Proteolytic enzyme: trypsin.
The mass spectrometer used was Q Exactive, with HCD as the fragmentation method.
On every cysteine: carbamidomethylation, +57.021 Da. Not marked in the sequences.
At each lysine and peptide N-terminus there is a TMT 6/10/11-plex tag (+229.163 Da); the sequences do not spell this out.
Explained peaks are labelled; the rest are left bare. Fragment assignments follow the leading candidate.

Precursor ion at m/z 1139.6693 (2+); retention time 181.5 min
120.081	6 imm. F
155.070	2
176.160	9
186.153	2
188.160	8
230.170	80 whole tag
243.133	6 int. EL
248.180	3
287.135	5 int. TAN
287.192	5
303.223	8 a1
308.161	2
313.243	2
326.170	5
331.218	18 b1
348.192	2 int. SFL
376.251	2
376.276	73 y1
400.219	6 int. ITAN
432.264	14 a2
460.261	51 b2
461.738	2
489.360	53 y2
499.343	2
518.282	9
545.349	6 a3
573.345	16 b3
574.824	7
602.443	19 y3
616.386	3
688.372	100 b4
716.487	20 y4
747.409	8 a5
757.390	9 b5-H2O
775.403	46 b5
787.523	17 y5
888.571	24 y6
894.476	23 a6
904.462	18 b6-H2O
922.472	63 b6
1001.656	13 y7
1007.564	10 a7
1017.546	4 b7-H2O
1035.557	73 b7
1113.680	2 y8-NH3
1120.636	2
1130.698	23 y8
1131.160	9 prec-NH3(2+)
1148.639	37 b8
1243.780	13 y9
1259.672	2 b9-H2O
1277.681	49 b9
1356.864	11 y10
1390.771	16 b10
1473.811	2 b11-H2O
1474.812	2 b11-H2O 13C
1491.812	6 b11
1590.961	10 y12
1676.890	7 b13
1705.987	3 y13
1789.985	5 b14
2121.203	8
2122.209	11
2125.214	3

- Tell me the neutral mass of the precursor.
  Evaluating 2 × (m/z − 1.00728) gives 2277.324 Da.

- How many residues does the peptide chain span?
  Number of residues: 16.

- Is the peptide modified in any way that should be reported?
  No modification to report.

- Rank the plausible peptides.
  - TELDSFLIEITANILK 99%